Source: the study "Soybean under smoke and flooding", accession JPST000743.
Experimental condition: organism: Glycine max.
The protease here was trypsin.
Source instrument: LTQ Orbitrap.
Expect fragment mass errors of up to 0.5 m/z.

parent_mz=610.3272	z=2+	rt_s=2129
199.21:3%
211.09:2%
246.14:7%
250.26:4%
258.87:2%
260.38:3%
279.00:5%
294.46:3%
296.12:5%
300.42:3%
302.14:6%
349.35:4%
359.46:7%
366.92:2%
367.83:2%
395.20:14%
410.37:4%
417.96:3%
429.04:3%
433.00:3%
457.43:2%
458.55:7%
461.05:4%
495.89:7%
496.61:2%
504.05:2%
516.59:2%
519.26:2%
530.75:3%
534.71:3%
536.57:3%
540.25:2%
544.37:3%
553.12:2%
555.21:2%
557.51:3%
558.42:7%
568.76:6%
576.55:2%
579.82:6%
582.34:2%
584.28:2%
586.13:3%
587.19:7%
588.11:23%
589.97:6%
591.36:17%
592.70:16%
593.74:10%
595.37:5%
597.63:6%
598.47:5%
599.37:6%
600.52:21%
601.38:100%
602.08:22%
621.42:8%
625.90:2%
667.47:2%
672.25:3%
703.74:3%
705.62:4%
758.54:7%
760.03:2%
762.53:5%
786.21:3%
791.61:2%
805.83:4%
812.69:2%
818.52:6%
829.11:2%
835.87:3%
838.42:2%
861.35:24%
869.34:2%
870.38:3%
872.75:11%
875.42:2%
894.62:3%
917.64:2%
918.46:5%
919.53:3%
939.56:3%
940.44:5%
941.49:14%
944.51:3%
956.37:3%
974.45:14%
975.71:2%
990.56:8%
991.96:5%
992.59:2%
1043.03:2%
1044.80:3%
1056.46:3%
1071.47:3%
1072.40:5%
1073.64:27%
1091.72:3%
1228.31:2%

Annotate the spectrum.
{"246.14": "y2", "359.46": "y3", "458.55": "y4", "621.42": "y5", "758.54": "y6", "872.75": "y7", "599.37": "b5", "762.53": "b6", "861.35": "b7", "974.45": "b8", "1073.64": "b9", "582.34": "b5-NH3", "601.38": "precursor-H2O++"}

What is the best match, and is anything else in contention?
[Acetyl]-GTFNHYVIVK (firm)

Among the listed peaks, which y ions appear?
y2, y3, y4, y5, y6 and y7.

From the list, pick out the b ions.
b5, b6, b7, b8 and b9.

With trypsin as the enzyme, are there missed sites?
None were missed.